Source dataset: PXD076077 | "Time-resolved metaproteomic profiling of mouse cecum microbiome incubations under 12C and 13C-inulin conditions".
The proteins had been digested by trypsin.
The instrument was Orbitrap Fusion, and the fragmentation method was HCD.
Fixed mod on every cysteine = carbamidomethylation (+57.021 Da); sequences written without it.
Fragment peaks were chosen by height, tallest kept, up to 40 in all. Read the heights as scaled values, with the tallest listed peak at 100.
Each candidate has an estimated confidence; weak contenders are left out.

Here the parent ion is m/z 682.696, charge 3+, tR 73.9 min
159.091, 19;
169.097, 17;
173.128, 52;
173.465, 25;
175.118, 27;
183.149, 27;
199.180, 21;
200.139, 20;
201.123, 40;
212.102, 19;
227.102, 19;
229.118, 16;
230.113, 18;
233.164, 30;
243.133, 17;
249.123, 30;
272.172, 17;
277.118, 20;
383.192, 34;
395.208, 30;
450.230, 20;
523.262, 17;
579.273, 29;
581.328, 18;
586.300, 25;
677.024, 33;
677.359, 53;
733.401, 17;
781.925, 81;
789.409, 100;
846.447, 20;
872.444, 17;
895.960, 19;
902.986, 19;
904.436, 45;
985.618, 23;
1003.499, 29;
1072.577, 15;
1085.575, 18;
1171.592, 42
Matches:
* SIVELGIYPAVDPLESTSR (prob. 0.90)
PTMs: none; Monoisotopic mass: 2045.0681 Da; Intensity explained: 55%; Residues the ladder does not order: S1-I2, V3-Y8, P9-A10, P13-L14, S16-S18
Annotation: 789.409 = y7, 677.359 = precursor-NH3(3+) iso1, 173.128 = a2, 904.436 = y8, 1171.592 = y11, 201.123 = b2, 383.192 = internal PAVD, 677.024 = precursor-NH3(3+), 395.208 = y7(2+), 1003.499 = y9, 579.273 = y5, 175.118 = y1, 586.300 = y11(2+), 450.230 = y4, 581.328 = b6-H2O, 243.133 = internal EL, 169.097 = internal PA, 229.118 = internal VE